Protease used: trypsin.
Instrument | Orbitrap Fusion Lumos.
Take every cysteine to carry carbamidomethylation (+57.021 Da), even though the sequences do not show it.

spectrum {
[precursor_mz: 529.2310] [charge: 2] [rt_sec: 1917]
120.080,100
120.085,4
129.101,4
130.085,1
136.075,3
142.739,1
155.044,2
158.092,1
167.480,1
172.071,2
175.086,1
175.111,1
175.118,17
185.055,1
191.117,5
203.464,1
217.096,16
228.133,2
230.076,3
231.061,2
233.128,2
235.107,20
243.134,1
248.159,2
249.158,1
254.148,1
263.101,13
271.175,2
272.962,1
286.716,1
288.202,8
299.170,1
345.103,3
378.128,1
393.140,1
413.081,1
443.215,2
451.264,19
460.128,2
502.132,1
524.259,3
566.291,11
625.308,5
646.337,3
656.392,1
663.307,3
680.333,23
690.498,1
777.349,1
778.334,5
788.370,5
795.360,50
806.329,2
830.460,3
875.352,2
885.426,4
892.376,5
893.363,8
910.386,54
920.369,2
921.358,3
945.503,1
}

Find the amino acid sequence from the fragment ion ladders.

The precursor ion at m/z 529.2310 carries charge 2+, so its neutral mass is 1056.447 Da.

y-ion ladder, read starting at the C-terminus, from H2O plus a proton (19.018):
y1 175.118: +156.100 = R
y2 288.202: +113.084 = L/I
y3 451.264: +163.062 = Y
y4 566.291: +115.027 = D
y5 680.333: +114.042 = N
y6 795.360: +115.027 = D
y7 910.386: +115.026 = D
Whole peptide (MH+) minus the last y ion: 147.07 = F

The b ladder begins at 1.007 (a proton) and is read from the N-terminus:
b2 263.101: +262.094 = a mass that would fit D + F, or M + M
b3 378.128: +115.027 = D

Record: peptide FDDNDYLR, matched; mass 1056.451 Da, calculated. The masses do not tell L from I, so that choice is not read from the ladders.

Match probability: 99%
Peaks accounted for: 120.080 [F immonium] | 136.075 [Y immonium] | 158.092 [y1-NH3] | 175.118 [y1] | 230.076 [int(DN)] | 231.061 [int(DD)] | 235.107 [a2] | 263.101 [b2] | 271.175 [y2-NH3] | 288.202 [y2] | 345.103 [int(DDN)] | 378.128 [b3] | 393.140 [int(NDY)] | 451.264 [y3] | 460.128 [int(DDND)] | 566.291 [y4] | 663.307 [y5-NH3] | 680.333 [y5] | 777.349 [y6-H2O] | 778.334 [y6-NH3] | 795.360 [y6] | 892.376 [y7-H2O] | 893.363 [y7-NH3] | 910.386 [y7]
Looks chimeric with: GNPYTYWR (2+), giving 172.071 [b2] | 524.259 [y3] | 625.308 [y4] | 788.370 [y5] | 885.426 [y6]